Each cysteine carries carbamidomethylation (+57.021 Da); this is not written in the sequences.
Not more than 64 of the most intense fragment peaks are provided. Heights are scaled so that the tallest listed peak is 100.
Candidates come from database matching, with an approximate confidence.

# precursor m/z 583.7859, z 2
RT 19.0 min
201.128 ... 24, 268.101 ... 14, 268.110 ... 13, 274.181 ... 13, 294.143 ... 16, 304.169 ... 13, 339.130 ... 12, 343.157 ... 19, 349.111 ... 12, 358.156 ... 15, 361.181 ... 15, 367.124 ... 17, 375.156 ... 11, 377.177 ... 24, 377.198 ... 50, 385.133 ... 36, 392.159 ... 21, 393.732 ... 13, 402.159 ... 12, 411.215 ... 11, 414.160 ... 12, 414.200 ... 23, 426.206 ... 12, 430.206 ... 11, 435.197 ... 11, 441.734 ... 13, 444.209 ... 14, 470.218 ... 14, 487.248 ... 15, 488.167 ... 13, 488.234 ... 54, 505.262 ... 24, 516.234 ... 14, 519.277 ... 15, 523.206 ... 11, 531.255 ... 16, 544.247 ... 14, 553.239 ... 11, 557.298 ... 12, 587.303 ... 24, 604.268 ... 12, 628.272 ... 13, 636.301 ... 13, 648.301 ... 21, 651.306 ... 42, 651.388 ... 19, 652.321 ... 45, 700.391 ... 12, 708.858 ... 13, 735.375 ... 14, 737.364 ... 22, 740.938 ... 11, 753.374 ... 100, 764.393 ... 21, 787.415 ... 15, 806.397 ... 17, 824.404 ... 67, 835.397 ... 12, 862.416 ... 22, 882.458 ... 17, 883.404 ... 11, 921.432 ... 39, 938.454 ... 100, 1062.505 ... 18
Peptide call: DLNATFQTEK
Chance of being right: 99%
PTMs: none
Molecular formula: C50H79N13O19
Calculated monoisotopic mass: 1165.5615 Da
Error: -3.7 ppm
Share of listed intensity explained: 43%
Bond coverage: 6 of 9
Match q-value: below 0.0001
From protein: Arf-GAP with dual PH domain-containing protein 2 (Adap2, Q8R2V5)
Location: 182-191
Taxon: Mus musculus
Neutral mass: 1165.557 Da
Order taken from the database: D1-L2, T8-K10
Assigned peaks: 343.157 = b3+, 377.177 = internal-TFQ, 377.198 = y3+, 414.200 = b4+, 487.248 = y4-H2O+, 488.234 = y4-NH3+, 505.262 = y4+, 652.321 = y5+, 735.375 = y6-H2O+, 753.374 = y6+, 806.397 = y7-H2O+, 824.404 = y7+, 921.432 = y8-NH3+, 938.454 = y8+

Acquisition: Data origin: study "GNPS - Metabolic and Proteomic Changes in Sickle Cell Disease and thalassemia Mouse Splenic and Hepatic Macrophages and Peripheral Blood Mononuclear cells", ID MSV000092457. The analysed material came from Mus musculus. The sample: material: spleen macrophages; health: beta-thalassemia; genotype: Hbbth3/+ (heterozygous beta1/beta2 globin deletion). enzyme=trypsin. These spectra were measured on timsTOF Pro 2.